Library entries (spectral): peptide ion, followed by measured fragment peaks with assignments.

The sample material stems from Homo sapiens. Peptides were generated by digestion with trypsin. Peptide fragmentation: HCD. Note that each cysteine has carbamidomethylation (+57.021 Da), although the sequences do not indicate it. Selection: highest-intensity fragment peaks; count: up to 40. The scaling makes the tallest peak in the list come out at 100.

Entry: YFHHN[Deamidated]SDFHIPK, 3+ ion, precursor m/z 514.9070
110.071 88 imm(H)
120.080 42 imm(F)
129.102 56 y1-H2O
130.086 20 y1-NH3
136.075 90 imm(Y)
147.112 29 y1
175.118 19
201.122 7
209.127 7
223.154 9 internal-HI-CO
226.154 42 y2-H2O
227.137 8 y2-NH3
244.164 100 y2
247.657 12 y4(2+)
251.148 13 internal-HI
257.137 11 internal-FH-CO
268.106 7
272.171 26
275.123 18 internal-HH
283.143 45 a2
285.133 34 internal-FH
321.191 15 y5(2+)
357.248 11 y3
398.217 15 internal-FHI
430.186 9 b3-H2O
438.670 10
448.195 16 b3
455.150 9 internal-HN[Deamidated]SD
487.189 7 internal-SDFH
498.199 7
579.735 16
592.210 11
593.730 12 b9(2+)
602.217 9
641.367 9
674.358 14
739.276 23
852.359 9
902.339 10 b7
1049.412 15 b8
Estimated probability: 0.99